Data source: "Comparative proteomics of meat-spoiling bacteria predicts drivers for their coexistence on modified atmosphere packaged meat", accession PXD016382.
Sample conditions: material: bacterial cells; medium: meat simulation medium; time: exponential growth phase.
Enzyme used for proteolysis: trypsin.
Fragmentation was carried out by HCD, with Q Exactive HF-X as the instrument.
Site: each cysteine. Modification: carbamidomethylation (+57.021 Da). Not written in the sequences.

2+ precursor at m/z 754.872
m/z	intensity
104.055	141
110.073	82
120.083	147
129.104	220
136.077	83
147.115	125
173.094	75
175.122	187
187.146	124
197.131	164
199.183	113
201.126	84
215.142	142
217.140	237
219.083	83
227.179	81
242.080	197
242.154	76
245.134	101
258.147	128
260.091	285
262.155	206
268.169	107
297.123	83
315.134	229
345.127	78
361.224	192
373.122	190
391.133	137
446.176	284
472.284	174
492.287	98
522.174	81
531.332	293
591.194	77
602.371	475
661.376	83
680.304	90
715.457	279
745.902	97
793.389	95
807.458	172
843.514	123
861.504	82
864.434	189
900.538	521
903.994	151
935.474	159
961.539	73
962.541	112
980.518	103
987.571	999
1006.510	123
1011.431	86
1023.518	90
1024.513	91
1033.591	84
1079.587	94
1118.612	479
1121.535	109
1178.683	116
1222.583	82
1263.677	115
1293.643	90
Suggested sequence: N[+0.9840]GSMMSGQIAGLVSR (very high, 98%)
Modifications: deamidation on N1; Molecular formula: C60H105N19O22S2; Theoretical neutral mass: 1507.7123 Da; Share of listed intensity explained: 48%; Species: Carnobacterium maltaromaticum; Order not shown by the fragments: N1-S3, G11-L12
What each peak is: 175.122 y1, 262.155 y2, 361.224 y3, 531.332 y5, 602.371 y6, 715.457 y7, 843.514 y8, 900.538 y9, 987.571 y10, 1118.612 y11, 260.091 b3, 391.133 b4, 522.174 b5, 242.080 b3-H2O, 373.122 b4-H2O, 591.194 b6-H2O, 219.083 int SM, 242.154 int QI, 104.055 immonium M